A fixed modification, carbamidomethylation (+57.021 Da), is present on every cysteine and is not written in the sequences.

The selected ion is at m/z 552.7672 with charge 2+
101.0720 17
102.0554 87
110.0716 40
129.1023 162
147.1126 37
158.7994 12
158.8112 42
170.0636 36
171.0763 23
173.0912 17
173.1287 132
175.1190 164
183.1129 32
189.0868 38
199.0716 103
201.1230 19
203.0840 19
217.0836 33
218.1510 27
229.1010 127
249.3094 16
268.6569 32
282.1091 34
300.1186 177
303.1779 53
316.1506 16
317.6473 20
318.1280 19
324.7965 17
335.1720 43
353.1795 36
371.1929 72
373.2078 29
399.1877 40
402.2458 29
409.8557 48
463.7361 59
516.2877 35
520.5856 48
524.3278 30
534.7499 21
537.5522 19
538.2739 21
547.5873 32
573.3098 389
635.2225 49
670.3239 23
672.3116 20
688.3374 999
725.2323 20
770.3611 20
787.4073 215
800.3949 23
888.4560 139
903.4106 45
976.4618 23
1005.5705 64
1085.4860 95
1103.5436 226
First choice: ESTVDGNVQR
Confidence: 0.99
PTMs: none
Theoretical neutral mass: 1103.5207 Da
Error: -0.8 ppm
Intensity explained: 62%
Backbone bonds with an ion: 8 of 9
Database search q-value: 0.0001
Protein's organism: Homo sapiens
Precursor neutral mass: 1103.520 Da
Fragment assignments:
101.0720  Imm-Q
102.0554  a(1)
173.1287  TV-CO internal
175.1190  y(1)
183.1129  TV-H2O internal
189.0868  a(2)
199.0716  b(2)-H2O
201.1230  TV internal
217.0836  b(2)
300.1186  b(3)-H2O
303.1779  y(2)
316.1506  TVD internal
318.1280  b(3)
399.1877  b(4)-H2O
402.2458  y(3)
516.2877  y(4)
573.3098  y(5)
670.3239  y(6)-H2O
688.3374  y(6)
787.4073  y(7)
888.4560  y(8)

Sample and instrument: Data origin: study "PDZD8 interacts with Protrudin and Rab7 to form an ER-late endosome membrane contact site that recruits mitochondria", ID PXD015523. The sample was prepared from Homo sapiens. Recorded for this sample: strain: HCT116; material: cells; treatment: DSP crosslinking; extract: immunoprecipitation, on-bead tryptic digest. The proteins were cleaved with trypsin. Instrument = Q Exactive Plus. Where isotope peaks gave a fragment's charge, it was converted to its singly charged m/z.